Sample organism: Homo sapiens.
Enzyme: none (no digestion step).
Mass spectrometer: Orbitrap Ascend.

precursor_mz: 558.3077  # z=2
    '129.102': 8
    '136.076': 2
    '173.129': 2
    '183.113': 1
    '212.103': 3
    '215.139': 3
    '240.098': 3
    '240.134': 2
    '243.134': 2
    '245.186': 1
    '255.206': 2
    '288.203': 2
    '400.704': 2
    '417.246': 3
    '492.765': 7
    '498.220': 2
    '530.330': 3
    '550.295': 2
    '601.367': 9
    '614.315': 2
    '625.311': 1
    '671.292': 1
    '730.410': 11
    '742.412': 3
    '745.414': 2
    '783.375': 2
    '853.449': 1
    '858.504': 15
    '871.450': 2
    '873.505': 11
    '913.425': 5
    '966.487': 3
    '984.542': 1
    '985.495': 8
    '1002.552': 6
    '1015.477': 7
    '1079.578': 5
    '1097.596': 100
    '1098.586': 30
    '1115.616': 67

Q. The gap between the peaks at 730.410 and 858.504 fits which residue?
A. The step is 128.094; lysine (K) has residue mass 128.095 and matches it.

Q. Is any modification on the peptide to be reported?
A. No reportable modification.

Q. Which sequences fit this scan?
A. QEKEAIERL (99%)

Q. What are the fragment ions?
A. 858.504 y7, 730.410 y6, 601.367 y5, 240.098 b2-H2O, 530.330 y4, 417.246 y3, 498.220 b4-NH3, 288.203 y2